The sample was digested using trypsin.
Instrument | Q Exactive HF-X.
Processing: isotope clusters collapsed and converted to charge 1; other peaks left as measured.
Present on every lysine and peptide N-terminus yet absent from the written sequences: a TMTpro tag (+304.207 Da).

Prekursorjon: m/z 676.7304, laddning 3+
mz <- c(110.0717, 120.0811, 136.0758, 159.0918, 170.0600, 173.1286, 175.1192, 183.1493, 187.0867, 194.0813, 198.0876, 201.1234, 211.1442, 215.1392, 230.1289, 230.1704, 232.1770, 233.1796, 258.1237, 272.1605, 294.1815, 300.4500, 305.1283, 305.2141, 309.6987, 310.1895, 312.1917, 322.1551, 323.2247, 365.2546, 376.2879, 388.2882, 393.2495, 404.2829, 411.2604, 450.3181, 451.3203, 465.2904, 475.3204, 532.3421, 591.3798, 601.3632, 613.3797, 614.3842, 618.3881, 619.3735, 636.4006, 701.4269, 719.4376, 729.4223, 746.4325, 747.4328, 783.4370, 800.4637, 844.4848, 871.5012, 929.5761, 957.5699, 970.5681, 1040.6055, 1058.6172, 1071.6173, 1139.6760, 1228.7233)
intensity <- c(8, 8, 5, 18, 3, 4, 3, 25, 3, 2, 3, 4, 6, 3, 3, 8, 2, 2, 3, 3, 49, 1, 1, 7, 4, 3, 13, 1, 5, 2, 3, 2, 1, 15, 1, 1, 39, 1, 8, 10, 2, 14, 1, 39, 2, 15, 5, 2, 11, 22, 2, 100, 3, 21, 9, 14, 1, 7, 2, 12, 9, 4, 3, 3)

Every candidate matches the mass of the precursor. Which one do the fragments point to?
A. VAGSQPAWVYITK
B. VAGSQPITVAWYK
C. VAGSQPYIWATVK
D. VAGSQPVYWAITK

B. How many b and y ions does each candidate match? 7 for A, 15 for B, 7 for C and 7 for D.

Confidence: 0.99
Labelled peaks: 136.0758 imm. Y, 159.0918 imm. W, 173.1286 int TV-CO, 183.1493 int PI-CO, 201.1234 int TV, 211.1442 int PI, 215.1392 int IT, 230.1289 int AW-CO, 258.1237 int AW, 272.1605 int TVA, 294.1815 int PIT-H2O, 305.2141 intact tag, 312.1917 int PIT, 376.2879 a1, 404.2829 b1, 411.2604 int PITV, 451.3203 y1, 475.3204 b2, 532.3421 b3, 591.3798 a4, 601.3632 b4-H2O, 614.3842 y2, 619.3735 b4, 719.4376 a5, 729.4223 b5-H2O, 747.4328 b5, 783.4370 y3-NH3, 800.4637 y3, 844.4848 b6, 871.5012 y4, 929.5761 a7, 957.5699 b7, 970.5681 y5, 1040.6055 b8-H2O, 1058.6172 b8, 1071.6173 y6, 1139.6760 b9-H2O, 1228.7233 b10